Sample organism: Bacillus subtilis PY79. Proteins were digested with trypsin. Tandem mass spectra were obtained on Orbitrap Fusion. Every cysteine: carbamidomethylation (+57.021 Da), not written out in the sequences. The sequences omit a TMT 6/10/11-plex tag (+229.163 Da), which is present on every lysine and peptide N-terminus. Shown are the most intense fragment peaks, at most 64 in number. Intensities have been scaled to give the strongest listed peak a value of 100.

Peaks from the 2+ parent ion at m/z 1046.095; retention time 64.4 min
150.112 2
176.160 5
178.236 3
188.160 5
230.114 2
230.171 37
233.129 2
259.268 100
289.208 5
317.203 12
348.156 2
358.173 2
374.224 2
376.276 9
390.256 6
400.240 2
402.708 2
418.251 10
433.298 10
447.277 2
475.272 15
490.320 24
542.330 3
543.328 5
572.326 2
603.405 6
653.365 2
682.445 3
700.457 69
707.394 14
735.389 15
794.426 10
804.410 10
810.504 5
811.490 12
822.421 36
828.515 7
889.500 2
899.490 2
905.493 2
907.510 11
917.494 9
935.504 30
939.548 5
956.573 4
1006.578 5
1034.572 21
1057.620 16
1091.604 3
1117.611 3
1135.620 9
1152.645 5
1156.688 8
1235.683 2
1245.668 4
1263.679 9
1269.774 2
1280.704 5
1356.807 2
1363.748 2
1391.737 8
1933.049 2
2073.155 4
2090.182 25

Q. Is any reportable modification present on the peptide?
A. No modifications to list.

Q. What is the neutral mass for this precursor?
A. 2090.175 Da, from (m/z − 1.00728) × 2.

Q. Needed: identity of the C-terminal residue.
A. The residue is lysine (K).

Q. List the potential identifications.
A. {"STGPYSLVTQQPLGGK": "confident, 99%"}

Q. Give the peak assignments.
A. 376.276 [y1] | 433.298 [y2] | 490.320 [y3] | 603.405 [y4] | 700.457 [y5] | 828.515 [y6] | 956.573 [y7] | 1057.620 [y8] | 1156.688 [y9] | 1269.774 [y10] | 1356.807 [y11] | 317.203 [b1] | 418.251 [b2] | 475.272 [b3] | 572.326 [b4] | 735.389 [b5] | 822.421 [b6] | 935.504 [b7] | 1034.572 [b8] | 1135.620 [b9] | 1263.679 [b10] | 1391.737 [b11] | 811.490 [y6-NH3] | 939.548 [y7-NH3] | 400.240 [b2-H2O] | 804.410 [b6-H2O] | 917.494 [b7-H2O] | 1117.611 [b9-H2O] | 1245.668 [b10-H2O] | 289.208 [a1] | 390.256 [a2] | 447.277 [a3] | 707.394 [a5] | 794.426 [a6] | 907.510 [a7] | 1006.578 [a8] | 1235.683 [a10] | 1363.748 [a11] | 230.114 [internal-TQ] | 348.156 [internal-PYS] | 358.173 [internal-TQQ] | 230.171 [whole tag]